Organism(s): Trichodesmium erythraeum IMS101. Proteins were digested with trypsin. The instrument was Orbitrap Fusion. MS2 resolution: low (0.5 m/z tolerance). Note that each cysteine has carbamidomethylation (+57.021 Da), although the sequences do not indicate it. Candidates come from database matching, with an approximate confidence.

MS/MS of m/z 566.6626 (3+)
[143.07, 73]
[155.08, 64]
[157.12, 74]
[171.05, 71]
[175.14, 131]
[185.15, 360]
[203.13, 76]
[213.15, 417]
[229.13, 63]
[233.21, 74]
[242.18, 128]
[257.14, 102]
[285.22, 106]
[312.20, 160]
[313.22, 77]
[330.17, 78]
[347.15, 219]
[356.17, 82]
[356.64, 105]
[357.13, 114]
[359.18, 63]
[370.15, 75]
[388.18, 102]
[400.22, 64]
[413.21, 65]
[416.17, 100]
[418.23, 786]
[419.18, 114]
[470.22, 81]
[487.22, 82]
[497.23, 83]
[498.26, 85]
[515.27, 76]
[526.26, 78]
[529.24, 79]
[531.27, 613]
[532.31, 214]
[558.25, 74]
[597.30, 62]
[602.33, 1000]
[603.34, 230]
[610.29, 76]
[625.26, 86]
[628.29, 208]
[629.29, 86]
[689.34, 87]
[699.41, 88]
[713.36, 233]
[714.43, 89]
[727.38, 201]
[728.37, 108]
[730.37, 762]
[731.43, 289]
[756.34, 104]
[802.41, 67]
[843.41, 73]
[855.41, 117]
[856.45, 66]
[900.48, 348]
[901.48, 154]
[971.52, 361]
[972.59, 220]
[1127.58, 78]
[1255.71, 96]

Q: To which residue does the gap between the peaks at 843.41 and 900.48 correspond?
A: The match is glycine (G): gap 57.07, residue mass 57.02.

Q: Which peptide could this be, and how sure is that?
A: VLVMGAGVAGLQAIATAR
Confidence: 99%
Other candidates: none close

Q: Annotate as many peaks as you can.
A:
- 175.14: y1
- 347.15: y3
- 418.23: y4
- 531.27: y5
- 602.33: y6
- 730.37: y7
- 843.41: y8
- 900.48: y9
- 971.52: y10
- 1127.58: y12
- 1255.71: y14
- 213.15: b2
- 312.20: b3
- 727.38: b8
- 855.41: b10
- 229.13: y2-NH3
- 330.17: y3-NH3
- 713.36: y7-NH3
- 610.29: b7-H2O
- 185.15: a2
- 699.41: a8
- 628.29: b7 or y14^2
- 419.18: y4+i
- 532.31: y5+i
- 603.34: y6+i
- 714.43: y7-NH3+i
- 728.37: b8+i
- 731.43: y7+i
- 856.45: b10+i
- 901.48: y9+i
- 972.59: y10+i